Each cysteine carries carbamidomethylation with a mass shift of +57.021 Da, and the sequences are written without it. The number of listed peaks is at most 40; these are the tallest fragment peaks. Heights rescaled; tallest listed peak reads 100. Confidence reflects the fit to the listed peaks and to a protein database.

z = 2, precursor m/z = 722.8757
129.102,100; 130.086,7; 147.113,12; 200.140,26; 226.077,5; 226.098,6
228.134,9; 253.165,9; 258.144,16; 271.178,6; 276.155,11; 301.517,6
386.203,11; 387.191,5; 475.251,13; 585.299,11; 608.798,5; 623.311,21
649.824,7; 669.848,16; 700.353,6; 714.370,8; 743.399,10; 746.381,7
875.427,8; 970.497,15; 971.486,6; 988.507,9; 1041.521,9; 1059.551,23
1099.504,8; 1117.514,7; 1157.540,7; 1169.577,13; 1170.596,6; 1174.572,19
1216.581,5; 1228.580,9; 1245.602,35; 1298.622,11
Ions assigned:
129.102,y1-H2O
130.086,y1-NH3
147.113,y1
200.140,b2
253.165,b3-H2O
258.144,y2-H2O
271.178,b3
276.155,y2
386.203,b4
387.191,y3-NH3
475.251,y4
585.299,b11^2+
623.311,y11^2+
649.824,b12^2+
714.370,parent-NH3^2+
746.381,y6
875.427,y7
970.497,b9
971.486,y8-NH3
988.507,y8
1041.521,b10
1059.551,y9
1157.540,y10-NH3
1174.572,y10
1228.580,y11-NH3
1245.602,y11
1298.622,b12
Candidates, best first: {"AKADALERDAQEK": "99%"}
PTMs: none
Formula: C59H101N19O23
Monoisotopic mass: 1443.7318 Da
Share of listed intensity explained: 81%
Taxon: Streptomyces peucetius

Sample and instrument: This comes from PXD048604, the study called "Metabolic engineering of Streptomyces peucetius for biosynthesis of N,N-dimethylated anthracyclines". The sample is from Streptomyces peucetius subsp. caesius. Digestion enzyme: trypsin. Mass spectrometer: Q Exactive HF. Fragmentation method: HCD.